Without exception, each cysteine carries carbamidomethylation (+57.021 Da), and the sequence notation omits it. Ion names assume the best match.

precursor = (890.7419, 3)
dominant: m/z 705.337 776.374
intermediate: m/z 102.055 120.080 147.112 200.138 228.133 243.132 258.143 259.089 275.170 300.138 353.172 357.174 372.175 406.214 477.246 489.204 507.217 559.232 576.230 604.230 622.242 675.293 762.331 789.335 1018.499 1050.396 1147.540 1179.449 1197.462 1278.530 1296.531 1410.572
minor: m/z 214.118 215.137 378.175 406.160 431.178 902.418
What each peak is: 147.11 [y1 +K], 275.17 [y2 +Q], 406.21 [y3 +M], 477.25 [y4 +A], 705.34 [y6 +PM], 353.17 [y6^2+], 776.37 [y7 +A], 1018.50 [y9 +EL], 1147.54 [y10 +E], 507.22 [b6], 622.24 [b7 +D], 1050.40 [b11], 1197.46 [b12 +F], 1296.53 [b13 +V], 1410.57 [b14 +N], 258.14 [y2-NH3], 489.20 [b6-H2O], 604.23 [b7-H2O], 1179.45 [b12-H2O], 1278.53 [b13-H2O], 200.14 [internal-NL-CO], 214.12 [internal-VN], 215.14 [internal-LE-CO], 228.13 [internal-NL], 243.13 [internal-LE], 259.09 [internal-EE], 300.14 [internal-APM], 357.17 [internal-NLE], 372.18 [internal-LEE], 431.18 [internal-PMAM], 559.23 [internal-PMAMQ], 576.23 [internal-PSDEF], 675.29 [internal-PSDEFV], 102.06 [immonium E], 120.08 [immonium F]
Peptide call: GSGGFTDPSDEFVNLEELAPMAMQK
Certainty: 99%
Modified residues: none | Elemental formula: C115H176N28O41S2 | Calculated mass: 2669.1989 Da | Precursor mass error: +1.9 ppm | Measured neutral mass: 2669.204 Da | Order not fixed by the main ion series: G1-T6, P8-E11, E17-L18, P20-M21

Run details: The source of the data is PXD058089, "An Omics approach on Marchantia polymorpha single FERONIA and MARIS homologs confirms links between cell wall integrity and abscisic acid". This sample is of Marchantia polymorpha origin. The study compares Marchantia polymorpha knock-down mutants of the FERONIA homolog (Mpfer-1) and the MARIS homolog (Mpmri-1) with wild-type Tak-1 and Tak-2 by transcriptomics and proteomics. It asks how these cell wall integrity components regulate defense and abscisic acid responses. Sample details: run type: fraction series; material: thallus with rhizoids; pooled conditions: Tak-1, Tak-2, Mpfer-1, Mpmri-1; extract: strong cation exchange fractionation; fraction: SCX fraction 5. Protein cleavage by trypsin. Spectra were recorded on Q Exactive Plus using HCD fragmentation.